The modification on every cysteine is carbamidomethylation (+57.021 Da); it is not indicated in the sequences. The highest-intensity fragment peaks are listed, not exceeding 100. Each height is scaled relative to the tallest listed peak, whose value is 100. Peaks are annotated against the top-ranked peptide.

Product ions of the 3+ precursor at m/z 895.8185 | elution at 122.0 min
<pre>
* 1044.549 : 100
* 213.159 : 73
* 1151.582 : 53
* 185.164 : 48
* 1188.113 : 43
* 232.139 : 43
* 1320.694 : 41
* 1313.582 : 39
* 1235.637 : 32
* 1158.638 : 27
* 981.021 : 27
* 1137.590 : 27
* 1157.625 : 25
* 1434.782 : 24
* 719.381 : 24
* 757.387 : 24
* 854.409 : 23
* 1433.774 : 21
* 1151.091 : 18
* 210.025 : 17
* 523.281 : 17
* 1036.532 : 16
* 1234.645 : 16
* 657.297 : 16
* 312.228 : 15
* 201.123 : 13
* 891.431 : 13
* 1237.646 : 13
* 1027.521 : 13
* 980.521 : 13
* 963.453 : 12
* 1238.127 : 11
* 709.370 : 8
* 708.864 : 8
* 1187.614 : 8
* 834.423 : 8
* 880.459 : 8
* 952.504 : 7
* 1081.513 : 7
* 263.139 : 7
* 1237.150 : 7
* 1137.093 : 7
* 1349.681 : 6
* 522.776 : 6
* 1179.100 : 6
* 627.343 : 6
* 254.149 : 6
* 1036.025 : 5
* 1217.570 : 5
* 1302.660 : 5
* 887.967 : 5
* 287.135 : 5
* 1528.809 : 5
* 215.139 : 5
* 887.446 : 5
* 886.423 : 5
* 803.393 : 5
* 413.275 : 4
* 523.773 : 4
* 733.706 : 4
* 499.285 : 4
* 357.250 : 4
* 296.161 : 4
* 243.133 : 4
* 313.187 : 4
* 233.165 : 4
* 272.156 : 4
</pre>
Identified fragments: 232.139 [y2 +GR] | 719.381 [y6] | 834.423 [y7 +D] | 1044.549 [y9 +PL] | 522.776 [y9 2+] | 1157.625 [y10 +L] | 1320.694 [y11 +Y] | 1433.774 [y12 +L] | 887.967 [y15 2+ +NNL] | 980.521 [y17 2+ +GQ] | 1137.093 [y20 2+ +GQQ] | 1187.614 [y21 2+ +T] | 1237.150 [y22 2+ +V] | 213.159 [b2 +VL] | 312.228 [b3 +V] | 413.275 [b4 +T] | 1528.809 [b14] | 1027.521 [y9-NH3] | 1036.025 [y18-NH3 2+] | 1179.100 [y21-NH3 2+] | 1234.645 [b12-H2O] | 1235.637 [b12-NH3] | 185.164 [a2] | 201.123 [int VT] | 287.135 [int TGQ] | 981.021 [y17 2+ isotope] | 1158.638 [y10 isotope] | 1237.646 [y22 2+ isotope] | 1434.782 [y12 isotope]
Likeliest peptide: VLVTGQQGQNNLLYLPLDKMIDGR
P(correct): 0.99
Mods: none
Precursor mass error: +0.6 ppm
Matched intensity: 58%
Protein: Protein HflK (hflK, Q9HUM2)
Residues: 336-359
Species: Pseudomonas aeruginosa
Precursor neutral mass: 2684.434 Da
Order not fixed by the main ion series: V1-L2, G5-Q7, G8-Q9, N10-L12, P16-L17, K19-D22, G23-R24

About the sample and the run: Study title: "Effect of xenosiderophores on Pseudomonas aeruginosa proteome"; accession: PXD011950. Taxon: Pseudomonas aeruginosa PAO1. The study asks how Pseudomonas aeruginosa changes its proteome when it senses siderophores made by other microbes (xenosiderophores). PAO1 was grown under iron starvation with or without different xenosiderophores, and cell lysates were analysed by shotgun proteomics in biological triplicates. The sample: strain: PAO1; material: cell lysate; medium: iron-starvation medium. Digestion: trypsin. Data were collected on Q Exactive.